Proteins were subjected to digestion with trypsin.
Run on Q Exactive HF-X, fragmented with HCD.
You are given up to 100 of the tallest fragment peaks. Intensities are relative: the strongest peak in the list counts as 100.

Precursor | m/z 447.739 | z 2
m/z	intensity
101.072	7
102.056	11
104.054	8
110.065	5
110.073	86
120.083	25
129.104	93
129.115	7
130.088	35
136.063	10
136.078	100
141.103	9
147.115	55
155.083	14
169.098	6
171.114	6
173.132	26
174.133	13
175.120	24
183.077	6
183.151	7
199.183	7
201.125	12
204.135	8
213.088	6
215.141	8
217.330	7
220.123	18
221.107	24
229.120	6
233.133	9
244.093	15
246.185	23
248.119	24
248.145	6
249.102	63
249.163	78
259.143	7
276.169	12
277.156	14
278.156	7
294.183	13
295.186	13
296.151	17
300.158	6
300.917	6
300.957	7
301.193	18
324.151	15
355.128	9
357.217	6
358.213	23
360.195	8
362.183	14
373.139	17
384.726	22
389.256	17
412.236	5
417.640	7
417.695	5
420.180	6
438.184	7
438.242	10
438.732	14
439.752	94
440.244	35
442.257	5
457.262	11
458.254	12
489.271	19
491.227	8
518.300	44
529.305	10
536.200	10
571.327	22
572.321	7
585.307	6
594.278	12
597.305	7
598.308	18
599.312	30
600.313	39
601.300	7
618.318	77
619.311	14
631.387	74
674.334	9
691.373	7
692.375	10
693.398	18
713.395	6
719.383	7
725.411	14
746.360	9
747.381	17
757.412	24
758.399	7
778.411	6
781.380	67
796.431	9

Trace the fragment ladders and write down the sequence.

Given a precursor m/z of 447.739 and a charge of 2+, the neutral mass equals 893.463 Da.

y-ion ladder, read starting at the C-terminus, from H2O plus a proton (19.018):
y1 147.115: +128.097 = K
y2 204.135: +57.020 = G
y3 301.193: +97.058 = P
y4 358.213: +57.020 = G
y6 571.327: +213.114 = tentatively G + R, or N + V, order unknown
y7 757.412: +186.085 = W
Beyond the last y ion, up to the whole peptide (MH+): 137.06 = H

Start at 1.007 (a proton) and follow the b series from the N-terminus:
b2 324.151: +323.144 = tentatively H + W, order unknown
b3 438.184: +114.033 = N
b 594.278: +156.094 = tentatively R, or G + V, order unknown
Final b -> MH+ less water: 282.18 = an unread stretch

Joining the ladders at b 438.184 and y 358.213: 99.08 = V

Peptide match HWNVGPGK; calc. mass 893.451 Da.

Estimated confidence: fairly high
Assigned peaks: 147.115 (y1), 204.135 (y2), 301.193 (y3), 358.213 (y4), 571.327 (y6), 757.412 (y7), 324.151 (b2), 438.184 (b3), 594.278 (b5), 129.104 (y1-18), 130.088 (y1-17), 420.180 (b3-18), 296.151 (a2), 438.732 (precursor-18^2), 110.073 (H immonium)